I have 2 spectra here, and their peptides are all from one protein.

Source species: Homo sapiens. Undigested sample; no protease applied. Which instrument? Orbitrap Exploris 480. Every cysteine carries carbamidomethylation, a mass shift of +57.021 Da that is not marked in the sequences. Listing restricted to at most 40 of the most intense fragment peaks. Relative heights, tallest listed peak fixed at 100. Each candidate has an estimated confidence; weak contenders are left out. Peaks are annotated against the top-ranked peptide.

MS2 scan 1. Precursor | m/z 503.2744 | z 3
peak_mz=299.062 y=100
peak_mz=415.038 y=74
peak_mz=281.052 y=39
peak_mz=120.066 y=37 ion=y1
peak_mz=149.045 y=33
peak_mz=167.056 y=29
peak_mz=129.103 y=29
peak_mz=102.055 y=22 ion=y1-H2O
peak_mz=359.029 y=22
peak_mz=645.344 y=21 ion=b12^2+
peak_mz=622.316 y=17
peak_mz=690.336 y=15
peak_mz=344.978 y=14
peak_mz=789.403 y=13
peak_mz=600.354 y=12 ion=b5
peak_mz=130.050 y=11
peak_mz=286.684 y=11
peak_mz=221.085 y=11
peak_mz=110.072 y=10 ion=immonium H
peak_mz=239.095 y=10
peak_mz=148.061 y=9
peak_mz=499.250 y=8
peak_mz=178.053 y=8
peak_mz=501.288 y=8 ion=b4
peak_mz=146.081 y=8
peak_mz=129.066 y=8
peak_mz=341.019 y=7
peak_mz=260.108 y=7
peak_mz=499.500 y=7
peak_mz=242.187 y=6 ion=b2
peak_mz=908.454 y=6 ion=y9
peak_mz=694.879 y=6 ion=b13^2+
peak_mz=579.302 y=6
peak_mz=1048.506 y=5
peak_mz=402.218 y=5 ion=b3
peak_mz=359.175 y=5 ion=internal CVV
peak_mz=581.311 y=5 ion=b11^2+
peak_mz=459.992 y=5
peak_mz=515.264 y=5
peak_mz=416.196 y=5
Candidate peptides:
1. LKCVVPGQAHAQVT - almost certain

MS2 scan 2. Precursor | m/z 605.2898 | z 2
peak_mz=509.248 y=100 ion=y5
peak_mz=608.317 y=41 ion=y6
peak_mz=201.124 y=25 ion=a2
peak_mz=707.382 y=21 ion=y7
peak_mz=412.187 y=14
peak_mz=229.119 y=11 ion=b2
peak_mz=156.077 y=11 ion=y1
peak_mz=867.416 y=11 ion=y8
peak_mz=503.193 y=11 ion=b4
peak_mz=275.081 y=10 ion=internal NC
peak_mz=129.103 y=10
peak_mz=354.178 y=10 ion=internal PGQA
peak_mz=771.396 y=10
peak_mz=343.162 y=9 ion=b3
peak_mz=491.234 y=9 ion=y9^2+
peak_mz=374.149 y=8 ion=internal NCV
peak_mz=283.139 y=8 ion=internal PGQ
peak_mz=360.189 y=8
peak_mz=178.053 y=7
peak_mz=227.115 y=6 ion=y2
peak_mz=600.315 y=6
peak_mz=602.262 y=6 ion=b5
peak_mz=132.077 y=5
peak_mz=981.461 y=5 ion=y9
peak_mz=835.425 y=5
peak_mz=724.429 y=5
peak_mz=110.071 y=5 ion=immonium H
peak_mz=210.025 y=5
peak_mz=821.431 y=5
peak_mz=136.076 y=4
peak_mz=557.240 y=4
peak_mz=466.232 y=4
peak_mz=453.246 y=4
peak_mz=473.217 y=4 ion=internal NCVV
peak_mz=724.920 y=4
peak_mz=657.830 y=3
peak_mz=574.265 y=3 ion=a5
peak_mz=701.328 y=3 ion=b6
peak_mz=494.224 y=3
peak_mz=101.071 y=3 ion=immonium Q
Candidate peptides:
1. DLNCVVPGQAH - almost certain

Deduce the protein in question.
Basement membrane-specific heparan sulfate proteoglycan core protein (HSPG2, P98160).